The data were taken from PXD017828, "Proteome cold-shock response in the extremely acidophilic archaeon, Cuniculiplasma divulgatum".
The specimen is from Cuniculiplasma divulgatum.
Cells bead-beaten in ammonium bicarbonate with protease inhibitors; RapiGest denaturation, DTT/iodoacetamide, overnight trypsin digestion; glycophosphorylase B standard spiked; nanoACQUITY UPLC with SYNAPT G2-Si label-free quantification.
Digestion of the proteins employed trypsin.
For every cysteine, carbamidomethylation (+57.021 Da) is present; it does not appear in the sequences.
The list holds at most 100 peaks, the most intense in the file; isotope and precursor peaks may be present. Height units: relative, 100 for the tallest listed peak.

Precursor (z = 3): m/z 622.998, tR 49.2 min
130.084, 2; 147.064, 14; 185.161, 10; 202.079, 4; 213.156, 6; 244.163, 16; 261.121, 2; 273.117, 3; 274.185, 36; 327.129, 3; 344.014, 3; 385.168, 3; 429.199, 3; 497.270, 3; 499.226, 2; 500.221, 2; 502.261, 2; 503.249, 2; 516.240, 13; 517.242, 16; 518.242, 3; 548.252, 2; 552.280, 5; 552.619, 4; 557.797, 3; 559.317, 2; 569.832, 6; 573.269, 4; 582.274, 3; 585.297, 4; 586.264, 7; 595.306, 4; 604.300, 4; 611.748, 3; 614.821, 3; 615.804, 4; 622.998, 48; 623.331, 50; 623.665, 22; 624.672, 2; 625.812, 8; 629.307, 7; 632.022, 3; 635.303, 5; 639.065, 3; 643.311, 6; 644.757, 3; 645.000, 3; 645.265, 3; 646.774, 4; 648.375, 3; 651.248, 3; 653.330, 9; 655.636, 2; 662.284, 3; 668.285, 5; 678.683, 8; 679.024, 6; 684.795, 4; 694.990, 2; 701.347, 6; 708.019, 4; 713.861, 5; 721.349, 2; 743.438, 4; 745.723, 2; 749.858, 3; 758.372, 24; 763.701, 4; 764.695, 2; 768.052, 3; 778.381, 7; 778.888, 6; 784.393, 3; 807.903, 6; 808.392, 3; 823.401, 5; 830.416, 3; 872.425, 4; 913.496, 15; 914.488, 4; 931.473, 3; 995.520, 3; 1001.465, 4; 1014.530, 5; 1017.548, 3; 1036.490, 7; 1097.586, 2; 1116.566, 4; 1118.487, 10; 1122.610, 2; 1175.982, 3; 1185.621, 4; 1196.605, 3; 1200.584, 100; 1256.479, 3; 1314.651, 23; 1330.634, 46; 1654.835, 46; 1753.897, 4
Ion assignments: 623.331 = prec+++ isotope | 622.998 = prec+++ | 1654.835 = y14 | 623.665 = prec+++ 2nd isotope | 244.163 = y2 | 185.161 = a2 | 778.381 = y13++ | 778.888 = y13++ isotope | 213.156 = b2 | 713.861 = y12++ | 552.280 = y14+++ | 1753.897 = y15 | 552.619 = y14+++ isotope | 872.425 = b8 | 130.084 = y1-NH3
Hits:
1. IVVEAACEHFKEPLPK - 90%
Modified residues: only the fixed ones
Elemental formula: C85H135N21O24S
Monoisotopic mass: 1865.9710 Da
Share of listed intensity explained: 29%
Protein match: Uncharacterized protein (CPM_1925, A0A1N5WU17)
Residues: 97-112
Organism: Cuniculiplasma divulgatum
Neutral mass: 1865.972 Da
Residues the ladder does not order: A5-E8, H9-L14, P15-K16